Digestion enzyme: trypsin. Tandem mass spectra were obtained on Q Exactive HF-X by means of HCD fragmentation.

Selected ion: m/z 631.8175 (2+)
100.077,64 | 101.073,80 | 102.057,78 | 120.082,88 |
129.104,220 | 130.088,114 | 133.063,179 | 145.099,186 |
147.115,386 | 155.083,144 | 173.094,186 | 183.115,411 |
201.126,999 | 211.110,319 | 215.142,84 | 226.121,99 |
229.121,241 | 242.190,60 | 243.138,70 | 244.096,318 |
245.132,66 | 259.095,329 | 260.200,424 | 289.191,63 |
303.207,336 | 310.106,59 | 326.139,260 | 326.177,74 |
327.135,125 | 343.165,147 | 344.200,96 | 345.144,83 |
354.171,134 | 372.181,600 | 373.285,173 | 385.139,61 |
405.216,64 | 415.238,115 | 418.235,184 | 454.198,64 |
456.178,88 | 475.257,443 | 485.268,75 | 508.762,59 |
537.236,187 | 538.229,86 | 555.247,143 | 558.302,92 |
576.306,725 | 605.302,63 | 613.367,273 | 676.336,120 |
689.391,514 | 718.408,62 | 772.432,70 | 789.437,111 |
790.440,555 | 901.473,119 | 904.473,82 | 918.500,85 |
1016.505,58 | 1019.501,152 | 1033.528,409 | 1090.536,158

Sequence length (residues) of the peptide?
It contains 12 residues.

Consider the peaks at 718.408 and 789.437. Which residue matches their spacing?
The peaks are 71.029 apart, matching alanine (A) with residue mass 71.037.

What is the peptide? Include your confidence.
ATADDADLTELK
Chance of being right: 99%
Competing matches: none

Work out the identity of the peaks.
102.06 [immonium E] | 129.10 [y1-H2O] | 130.09 [y1-NH3] | 145.10 [a2] | 147.12 [y1] | 155.08 [b2-H2O] | 173.09 [b2] | 226.12 [b3-H2O] | 242.19 [y2-H2O] | 260.20 [y2] | 456.18 [b5-H2O] | 718.41 [y6] | 789.44 [y7] | 904.47 [y8] | 1019.50 [y9] | 1090.54 [y10]

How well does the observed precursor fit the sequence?
The theoretical value, m/z 631.8092, yields a relative error of +13.2 ppm.

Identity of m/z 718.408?
The peak at m/z 718.408 belongs to y6, i.e. the last 6 residues (DLTELK), charge 1+.